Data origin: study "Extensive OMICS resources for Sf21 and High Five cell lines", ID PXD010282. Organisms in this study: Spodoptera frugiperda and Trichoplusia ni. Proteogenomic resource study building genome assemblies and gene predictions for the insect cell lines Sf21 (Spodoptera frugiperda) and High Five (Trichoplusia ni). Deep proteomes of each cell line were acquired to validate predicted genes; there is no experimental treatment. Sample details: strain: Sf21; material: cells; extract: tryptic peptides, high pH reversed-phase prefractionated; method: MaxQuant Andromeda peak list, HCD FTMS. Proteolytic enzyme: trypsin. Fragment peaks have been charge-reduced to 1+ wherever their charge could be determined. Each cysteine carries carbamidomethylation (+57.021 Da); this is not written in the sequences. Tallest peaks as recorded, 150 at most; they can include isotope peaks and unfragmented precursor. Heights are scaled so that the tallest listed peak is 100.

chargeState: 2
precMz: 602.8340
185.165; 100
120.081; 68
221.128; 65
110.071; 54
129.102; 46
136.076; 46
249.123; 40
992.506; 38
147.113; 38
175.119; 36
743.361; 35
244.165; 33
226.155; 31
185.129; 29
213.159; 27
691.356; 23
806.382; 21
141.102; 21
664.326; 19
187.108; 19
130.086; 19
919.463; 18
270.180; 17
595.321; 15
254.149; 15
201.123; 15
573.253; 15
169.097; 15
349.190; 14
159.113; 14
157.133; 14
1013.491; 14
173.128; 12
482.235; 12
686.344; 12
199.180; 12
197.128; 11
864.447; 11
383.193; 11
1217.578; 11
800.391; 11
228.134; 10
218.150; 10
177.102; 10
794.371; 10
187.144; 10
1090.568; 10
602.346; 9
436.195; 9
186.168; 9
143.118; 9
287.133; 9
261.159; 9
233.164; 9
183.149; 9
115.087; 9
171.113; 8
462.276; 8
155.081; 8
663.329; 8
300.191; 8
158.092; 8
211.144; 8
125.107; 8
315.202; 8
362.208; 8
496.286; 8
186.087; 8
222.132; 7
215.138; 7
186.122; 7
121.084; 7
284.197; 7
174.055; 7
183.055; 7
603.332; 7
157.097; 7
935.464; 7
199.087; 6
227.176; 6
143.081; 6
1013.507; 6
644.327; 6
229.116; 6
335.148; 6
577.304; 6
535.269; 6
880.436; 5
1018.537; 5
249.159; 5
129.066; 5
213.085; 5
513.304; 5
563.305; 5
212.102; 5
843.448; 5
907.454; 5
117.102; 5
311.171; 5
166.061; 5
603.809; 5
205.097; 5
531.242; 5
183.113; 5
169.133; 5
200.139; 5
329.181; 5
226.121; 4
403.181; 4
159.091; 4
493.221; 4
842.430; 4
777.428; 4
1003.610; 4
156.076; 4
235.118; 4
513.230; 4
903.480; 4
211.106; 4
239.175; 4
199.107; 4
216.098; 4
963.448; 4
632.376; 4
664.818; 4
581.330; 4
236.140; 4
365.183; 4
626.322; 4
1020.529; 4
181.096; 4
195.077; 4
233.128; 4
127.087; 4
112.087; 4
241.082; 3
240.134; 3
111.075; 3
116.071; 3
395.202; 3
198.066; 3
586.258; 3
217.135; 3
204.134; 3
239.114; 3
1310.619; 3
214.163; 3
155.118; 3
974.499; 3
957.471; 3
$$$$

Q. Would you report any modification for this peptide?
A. No reportable modification.

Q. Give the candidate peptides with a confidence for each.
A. IVGASLSDIMAK
Confidence: secure, 99%

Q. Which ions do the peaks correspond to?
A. 129.102 y1-H2O, 130.086 y1-NH3, 147.113 y1, 185.165 a2, 186.168 a2 13C, 200.139 y2-H2O, 201.123 y2-NH3, 213.159 b2, 214.163 b2 13C, 216.098 internal-GAS, 218.150 y2, 228.134 internal-VGA, 270.180 b3, 329.181 internal-GASL, 349.190 y3, 403.181 internal-SLSD, 462.276 y4, 577.304 y5, 664.326 y6, 864.447 y8, 974.499 y10-H2O, 992.506 y10

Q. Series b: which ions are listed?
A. b2 and b3.

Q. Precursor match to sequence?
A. Referenced to the computed m/z of 602.8339, the error is +0.1 ppm.

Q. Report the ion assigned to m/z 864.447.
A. m/z 864.447 is labelled y8, which refers to the last 8 residues (SLSDIMAK), charge 1+.

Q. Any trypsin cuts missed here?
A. No.